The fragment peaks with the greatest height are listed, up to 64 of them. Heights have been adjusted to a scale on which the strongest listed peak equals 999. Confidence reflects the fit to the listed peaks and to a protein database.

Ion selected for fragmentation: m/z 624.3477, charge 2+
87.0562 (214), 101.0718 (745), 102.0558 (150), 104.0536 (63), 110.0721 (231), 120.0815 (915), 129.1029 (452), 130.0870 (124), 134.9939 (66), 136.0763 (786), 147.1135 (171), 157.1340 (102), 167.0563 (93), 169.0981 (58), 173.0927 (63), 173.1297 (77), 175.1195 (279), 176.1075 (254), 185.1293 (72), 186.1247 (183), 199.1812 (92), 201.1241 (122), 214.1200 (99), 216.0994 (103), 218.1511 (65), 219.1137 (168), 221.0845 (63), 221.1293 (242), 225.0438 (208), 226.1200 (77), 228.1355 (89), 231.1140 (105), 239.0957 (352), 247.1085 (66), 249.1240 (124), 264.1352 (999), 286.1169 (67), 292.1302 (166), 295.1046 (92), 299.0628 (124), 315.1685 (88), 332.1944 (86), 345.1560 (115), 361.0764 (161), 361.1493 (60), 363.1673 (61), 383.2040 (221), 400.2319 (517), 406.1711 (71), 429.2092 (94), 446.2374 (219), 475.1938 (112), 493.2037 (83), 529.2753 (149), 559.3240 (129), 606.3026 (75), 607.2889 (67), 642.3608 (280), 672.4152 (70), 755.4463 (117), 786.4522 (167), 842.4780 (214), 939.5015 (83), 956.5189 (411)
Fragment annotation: y1 +K at 147.1135 | y2 +A at 218.1511 | y3 +N at 332.1944 | y4 +N at 446.2374 | y5 +I at 559.3240 | y6 +L at 672.4152 | y7 +N at 786.4522 | b2 +FT at 249.1240 | b3 +N at 363.1673 | y1-H2O at 129.1029 | y1-NH3 at 130.0870 | y2-NH3 at 201.1241 | y3-NH3 at 315.1685 | y4-NH3 at 429.2092 | b2-H2O at 231.1140 | b3-H2O at 345.1560 | a2 at 221.1293 | immonium N at 87.0562 | immonium F at 120.0815
Assignment: FTNVNLINNAK
Conf.: 99%
Modifications: none | Monoisotopic mass: 1246.6670 Da | Intensity explained: 29% | Species: Kuenenia stuttgartiensis | Neutral mass: 1246.681 Da

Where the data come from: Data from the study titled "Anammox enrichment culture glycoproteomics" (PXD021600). Species listed for the study: Candidatus Kuenenia stuttgartensis and Candidatus Brocadia sapporoensis. Experimental condition: material: enrichment culture biomass. The enzyme used for digestion was trypsin. The peptide ions were fragmented by HCD; the mass spectrometer was Q Exactive.